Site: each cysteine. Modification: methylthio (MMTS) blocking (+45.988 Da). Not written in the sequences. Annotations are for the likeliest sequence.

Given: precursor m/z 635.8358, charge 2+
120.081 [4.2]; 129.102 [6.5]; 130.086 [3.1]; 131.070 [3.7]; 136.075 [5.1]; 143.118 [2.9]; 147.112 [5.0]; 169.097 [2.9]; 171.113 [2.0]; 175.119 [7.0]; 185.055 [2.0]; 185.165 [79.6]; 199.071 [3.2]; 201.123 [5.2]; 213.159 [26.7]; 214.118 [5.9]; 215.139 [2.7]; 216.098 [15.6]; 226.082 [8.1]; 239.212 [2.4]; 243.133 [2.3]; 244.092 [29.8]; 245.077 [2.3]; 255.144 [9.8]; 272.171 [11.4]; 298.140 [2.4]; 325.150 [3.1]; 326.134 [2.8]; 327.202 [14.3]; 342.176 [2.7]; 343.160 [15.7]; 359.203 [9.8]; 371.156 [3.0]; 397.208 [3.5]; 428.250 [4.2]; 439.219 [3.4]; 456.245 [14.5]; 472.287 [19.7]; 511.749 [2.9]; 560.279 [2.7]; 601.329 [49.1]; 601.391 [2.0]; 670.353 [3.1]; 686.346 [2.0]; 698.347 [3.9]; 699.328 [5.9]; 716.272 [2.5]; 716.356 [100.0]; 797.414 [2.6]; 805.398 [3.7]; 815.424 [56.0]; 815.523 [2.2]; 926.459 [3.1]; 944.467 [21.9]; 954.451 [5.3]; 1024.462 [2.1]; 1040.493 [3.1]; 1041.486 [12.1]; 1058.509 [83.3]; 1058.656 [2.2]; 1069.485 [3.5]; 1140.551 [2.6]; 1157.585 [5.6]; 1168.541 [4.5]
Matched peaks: 175.119 y1 +R; 272.171 y2 +P; 359.203 y3 +S; 472.287 y4 +L; 601.329 y5 +E; 716.356 y6 +N[+0.9840]; 815.424 y7 +V; 944.467 y8 +E; 1058.509 y9 +N; 1157.585 y10 +V; 213.159 b2 +LV; 327.202 b3 +N; 456.245 b4 +E; 255.144 y2-NH3; 342.176 y3-NH3; 698.347 y6-H2O; 699.328 y6-NH3; 797.414 y7-H2O; 926.459 y8-H2O; 1040.493 y9-H2O; 1041.486 y9-NH3; 1140.551 y10-NH3; 439.219 b4-NH3; 185.165 a2; 428.250 a4; 201.123 LS internal; 214.118 VN internal; 215.139 EL-CO internal; 216.098 NE-CO internal; 226.082 NE-H2O internal; 243.133 EL internal; 244.092 NE internal; 245.077 N[+0.9840]E internal; 325.150 VNE-H2O internal; 343.160 VNE internal
Call: LVNEVN[+0.9840]ELSPR
Posterior probability: 0.99
Modifications: deamidation on N6
Chemical formula: C54H91N15O20
Calculated monoisotopic mass: 1269.6565 Da
Precursor mass error: +0.4 ppm
Source protein: RRM domain-containing protein (AXG93_203s1170, A0A176VK52)
Protein positions: 281-291
Species: Marchantia polymorpha

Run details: Source organism: Marchantia polymorpha. Protein digestion was performed with trypsin. The fragmentation method was HCD, and the measurements were made on Orbitrap Exploris 480.